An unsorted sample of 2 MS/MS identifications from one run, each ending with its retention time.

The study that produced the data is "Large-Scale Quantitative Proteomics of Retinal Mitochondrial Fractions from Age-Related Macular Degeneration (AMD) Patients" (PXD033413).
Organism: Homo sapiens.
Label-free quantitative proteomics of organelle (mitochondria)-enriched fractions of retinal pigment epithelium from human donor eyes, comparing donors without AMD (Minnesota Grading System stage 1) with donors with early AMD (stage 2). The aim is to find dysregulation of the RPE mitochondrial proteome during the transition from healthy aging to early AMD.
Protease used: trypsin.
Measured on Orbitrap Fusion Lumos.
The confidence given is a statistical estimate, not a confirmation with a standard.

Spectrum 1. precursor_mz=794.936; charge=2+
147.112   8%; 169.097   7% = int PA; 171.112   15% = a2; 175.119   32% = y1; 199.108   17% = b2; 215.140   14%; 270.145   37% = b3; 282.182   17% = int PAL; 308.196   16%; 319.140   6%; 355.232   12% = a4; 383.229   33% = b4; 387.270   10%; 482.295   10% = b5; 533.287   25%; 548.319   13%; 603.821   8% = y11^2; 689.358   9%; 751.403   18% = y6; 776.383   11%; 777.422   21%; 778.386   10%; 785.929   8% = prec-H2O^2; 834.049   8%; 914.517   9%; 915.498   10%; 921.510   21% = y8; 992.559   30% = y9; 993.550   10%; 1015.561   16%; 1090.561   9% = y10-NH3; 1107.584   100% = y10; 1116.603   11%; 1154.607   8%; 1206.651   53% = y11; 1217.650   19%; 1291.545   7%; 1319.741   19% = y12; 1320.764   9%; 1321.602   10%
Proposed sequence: TPALVN[Deamidated]AAVTYSKPR, confident
Elution time: 44.4 minutes

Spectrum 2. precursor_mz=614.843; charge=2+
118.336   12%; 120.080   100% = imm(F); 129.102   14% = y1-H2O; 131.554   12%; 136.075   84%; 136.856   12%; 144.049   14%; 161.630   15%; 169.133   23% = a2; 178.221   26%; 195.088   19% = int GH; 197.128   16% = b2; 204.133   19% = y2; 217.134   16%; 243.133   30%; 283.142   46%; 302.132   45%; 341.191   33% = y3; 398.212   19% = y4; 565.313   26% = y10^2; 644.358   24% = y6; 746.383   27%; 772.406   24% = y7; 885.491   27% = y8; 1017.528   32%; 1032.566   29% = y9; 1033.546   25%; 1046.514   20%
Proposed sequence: VPFLQVFGHGK, confident
Elution time: 132.4 minutes